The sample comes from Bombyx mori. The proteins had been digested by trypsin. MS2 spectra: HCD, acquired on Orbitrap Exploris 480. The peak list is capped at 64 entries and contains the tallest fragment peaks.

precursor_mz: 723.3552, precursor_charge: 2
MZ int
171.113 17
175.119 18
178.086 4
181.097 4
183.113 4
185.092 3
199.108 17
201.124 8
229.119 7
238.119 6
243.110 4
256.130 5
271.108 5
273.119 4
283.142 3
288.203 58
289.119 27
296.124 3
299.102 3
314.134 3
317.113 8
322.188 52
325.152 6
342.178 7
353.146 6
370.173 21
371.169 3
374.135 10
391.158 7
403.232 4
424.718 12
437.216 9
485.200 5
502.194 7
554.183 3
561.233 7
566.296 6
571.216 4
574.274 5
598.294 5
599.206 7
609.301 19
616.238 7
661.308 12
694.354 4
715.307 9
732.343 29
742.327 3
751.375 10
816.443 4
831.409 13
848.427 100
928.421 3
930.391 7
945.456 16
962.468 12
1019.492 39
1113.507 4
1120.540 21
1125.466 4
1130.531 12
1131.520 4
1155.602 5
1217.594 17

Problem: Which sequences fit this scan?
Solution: IDPTGNPGQYDIR [0.99]

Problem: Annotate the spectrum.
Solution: PT-CO internal (171.113), y1 (175.119), PT-H2O internal (181.097), PT internal (199.108), a2 (201.124), b2 (229.119), PTG-H2O internal (238.119), PTG internal (256.130), TGN internal (273.119), PGQ internal (283.142), y2 (288.203), DPT-H2O internal (296.124), DPT internal (314.134), PTGN internal (370.173), y3 (403.232), y7^2+ (424.718), PGQYD internal (561.233), y4 (566.296), y11^2+ (609.301), y5 (694.354), y6 (751.375), y7-NH3 (831.409), y7 (848.427), y8 (962.468), y9 (1019.492), y10 (1120.540), y11 (1217.594)